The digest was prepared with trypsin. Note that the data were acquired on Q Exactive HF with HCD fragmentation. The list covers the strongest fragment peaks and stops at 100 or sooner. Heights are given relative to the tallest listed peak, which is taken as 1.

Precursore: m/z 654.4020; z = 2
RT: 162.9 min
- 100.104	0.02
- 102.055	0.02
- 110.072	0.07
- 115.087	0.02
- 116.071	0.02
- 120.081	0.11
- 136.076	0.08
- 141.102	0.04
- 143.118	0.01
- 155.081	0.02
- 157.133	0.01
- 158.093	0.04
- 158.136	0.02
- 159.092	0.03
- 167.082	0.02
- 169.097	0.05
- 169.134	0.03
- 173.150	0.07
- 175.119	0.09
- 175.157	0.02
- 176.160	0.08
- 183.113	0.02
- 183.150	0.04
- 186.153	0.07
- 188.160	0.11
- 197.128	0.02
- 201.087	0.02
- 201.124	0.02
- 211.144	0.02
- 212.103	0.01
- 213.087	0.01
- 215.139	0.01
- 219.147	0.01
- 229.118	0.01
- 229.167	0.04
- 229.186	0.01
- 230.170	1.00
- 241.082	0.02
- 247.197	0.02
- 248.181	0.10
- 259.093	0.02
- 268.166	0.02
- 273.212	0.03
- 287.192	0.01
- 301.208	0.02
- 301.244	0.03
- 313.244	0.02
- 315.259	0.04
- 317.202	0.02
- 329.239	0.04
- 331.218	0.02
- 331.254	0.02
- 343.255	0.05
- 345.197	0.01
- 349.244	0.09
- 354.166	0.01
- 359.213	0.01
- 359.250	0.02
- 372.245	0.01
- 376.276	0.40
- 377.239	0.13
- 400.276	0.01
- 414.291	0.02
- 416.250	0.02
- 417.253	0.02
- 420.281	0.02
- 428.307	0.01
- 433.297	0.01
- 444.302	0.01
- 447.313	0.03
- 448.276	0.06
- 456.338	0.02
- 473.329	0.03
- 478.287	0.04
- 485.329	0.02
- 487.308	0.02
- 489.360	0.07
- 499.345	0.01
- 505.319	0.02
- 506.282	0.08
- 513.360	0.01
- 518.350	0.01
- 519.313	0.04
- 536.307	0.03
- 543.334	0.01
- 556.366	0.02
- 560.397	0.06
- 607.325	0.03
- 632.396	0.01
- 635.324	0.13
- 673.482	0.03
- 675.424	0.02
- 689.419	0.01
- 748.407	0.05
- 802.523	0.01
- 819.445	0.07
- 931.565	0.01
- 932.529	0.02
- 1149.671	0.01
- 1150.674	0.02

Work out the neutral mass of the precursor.
The value is 1306.789 Da, the product of (m/z − 1.00728) and 2.

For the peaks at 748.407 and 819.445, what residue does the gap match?
That is a gap of 71.038, so it matches alanine (A) (residue mass 71.037).

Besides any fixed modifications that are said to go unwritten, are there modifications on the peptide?
Yes. Modification entry: a TMT 6/10/11-plex tag on the N-terminus and a TMT 6/10/11-plex tag on K7.

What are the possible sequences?
1. (tmt)-FEELALK(tmt), probability 99%

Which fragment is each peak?
  102.055 Imm-E
  120.081 Imm-F
  230.170 intact tag
  349.244 a1
  359.250 y1-NH3
  376.276 y1
  377.239 b1
  478.287 a2
  489.360 y2
  506.282 b2
  560.397 y3
  607.325 a3
  635.324 b3
  673.482 y4
  748.407 b4
  802.523 y5
  819.445 b5
  931.565 y6
  932.529 b6

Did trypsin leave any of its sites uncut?
No site was missed.

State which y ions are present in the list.
y1, y2, y3, y4, y5 and y6.

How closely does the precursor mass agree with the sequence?
The error is -0.6 ppm, given a calculated m/z of 654.4024.